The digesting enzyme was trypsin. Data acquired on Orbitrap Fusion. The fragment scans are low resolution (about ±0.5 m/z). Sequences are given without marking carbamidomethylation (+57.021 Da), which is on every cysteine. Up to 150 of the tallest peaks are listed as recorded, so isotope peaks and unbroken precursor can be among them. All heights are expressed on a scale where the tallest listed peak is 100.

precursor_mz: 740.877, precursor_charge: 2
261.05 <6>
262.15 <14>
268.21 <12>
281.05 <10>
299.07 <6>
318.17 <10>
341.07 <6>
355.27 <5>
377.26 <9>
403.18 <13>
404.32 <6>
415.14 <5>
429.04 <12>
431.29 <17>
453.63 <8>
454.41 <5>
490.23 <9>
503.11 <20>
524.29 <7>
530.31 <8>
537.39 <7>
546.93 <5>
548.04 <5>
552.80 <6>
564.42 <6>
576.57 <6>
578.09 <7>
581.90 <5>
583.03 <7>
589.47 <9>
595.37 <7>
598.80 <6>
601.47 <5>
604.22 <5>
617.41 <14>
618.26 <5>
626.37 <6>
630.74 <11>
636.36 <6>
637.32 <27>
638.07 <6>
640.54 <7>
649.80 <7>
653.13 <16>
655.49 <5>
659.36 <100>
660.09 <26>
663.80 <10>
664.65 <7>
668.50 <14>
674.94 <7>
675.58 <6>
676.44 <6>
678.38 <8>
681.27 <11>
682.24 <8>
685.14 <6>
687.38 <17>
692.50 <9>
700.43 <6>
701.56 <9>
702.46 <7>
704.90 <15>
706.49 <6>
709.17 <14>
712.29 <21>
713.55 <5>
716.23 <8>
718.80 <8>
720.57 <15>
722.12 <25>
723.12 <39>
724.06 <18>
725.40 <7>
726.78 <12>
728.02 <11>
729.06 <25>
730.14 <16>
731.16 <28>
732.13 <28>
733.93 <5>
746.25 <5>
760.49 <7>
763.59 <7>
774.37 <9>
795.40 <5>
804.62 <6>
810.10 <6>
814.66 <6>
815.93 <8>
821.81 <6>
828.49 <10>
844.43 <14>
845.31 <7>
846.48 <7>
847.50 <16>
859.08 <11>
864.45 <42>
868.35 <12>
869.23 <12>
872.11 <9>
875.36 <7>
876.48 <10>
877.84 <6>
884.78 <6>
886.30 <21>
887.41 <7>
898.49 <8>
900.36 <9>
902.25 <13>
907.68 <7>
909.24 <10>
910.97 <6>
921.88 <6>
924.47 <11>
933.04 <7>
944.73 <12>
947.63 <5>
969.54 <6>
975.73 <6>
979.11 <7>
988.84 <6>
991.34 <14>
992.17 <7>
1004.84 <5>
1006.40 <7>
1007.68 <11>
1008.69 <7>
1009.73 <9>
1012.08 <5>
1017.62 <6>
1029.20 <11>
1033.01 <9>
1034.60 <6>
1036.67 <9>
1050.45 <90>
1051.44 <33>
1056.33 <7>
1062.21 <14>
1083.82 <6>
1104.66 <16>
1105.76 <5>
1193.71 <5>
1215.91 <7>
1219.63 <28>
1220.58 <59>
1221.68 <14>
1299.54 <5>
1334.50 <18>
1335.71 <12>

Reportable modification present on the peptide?
No modifications to list.

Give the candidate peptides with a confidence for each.
* YPGLWQVFLDDK (confidence 0.99)

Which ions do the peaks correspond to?
261.05 b(2), 262.15 y(2), 318.17 b(3), 377.26 y(3), 403.18 a(4), 431.29 b(4), 490.23 y(4), 617.41 b(5), 618.26 b(5) isotope, 637.32 y(5), 659.36 y(11)^2+, 732.13 p-H2O^2+, 844.43 b(7), 845.31 b(7) isotope, 864.45 y(7), 991.34 b(8), 992.17 b(8) isotope, 1050.45 y(8), 1051.44 y(8) isotope, 1104.66 b(9), 1105.76 b(9) isotope, 1219.63 b(10), 1220.58 y(10), 1221.68 y(10) isotope, 1334.50 b(11)